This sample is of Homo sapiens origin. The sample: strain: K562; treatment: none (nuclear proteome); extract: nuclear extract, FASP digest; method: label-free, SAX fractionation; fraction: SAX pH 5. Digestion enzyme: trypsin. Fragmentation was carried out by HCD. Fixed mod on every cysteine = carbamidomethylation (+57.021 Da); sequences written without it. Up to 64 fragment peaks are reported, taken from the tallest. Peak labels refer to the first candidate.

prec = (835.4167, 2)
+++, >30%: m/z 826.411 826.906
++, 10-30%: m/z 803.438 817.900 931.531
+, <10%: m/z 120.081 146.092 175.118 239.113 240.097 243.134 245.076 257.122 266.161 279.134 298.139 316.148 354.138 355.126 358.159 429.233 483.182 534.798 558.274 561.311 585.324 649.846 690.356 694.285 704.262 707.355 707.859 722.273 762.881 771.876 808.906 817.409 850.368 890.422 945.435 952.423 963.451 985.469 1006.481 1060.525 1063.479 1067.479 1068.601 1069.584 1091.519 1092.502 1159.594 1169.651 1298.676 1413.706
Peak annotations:
y1 +R	175.118
y4 +SWL	561.311
y5 +E	690.356
y6 +L	803.438
y7 +K	931.531
y8 +H	1068.601
y8 2+	534.798
y9 +T	1169.651
y9 2+	585.324
y10 +E	1298.676
y10 2+	649.846
y11 +D	1413.706
y11 2+	707.355
b2 +QQ	257.122
y12-NH3 2+	762.881
b2-H2O	239.113
b2-NH3	240.097
b3-H2O	354.138
b3-NH3	355.126
b4-H2O	483.182
b6-NH3	722.273
b7-NH3	850.368
b8-NH3	963.451
b9-H2O	1091.519
b9-NH3	1092.502
parent-H2O 2+	826.411
parent-NH3 2+	826.906
int(LE)	243.134
int(DE)	245.076
int(HK)	266.161
Best match: QQDETHKLESWLR
Conf.: almost certain
Elemental formula: C72H112N22O24
Theoretical neutral mass: 1668.8220 Da
Matched intensity: 79%
Protein match: Testis-expressed protein 10 (TEX10, Q9NXF1)
Organism: Homo sapiens
Measured neutral mass: 1668.819 Da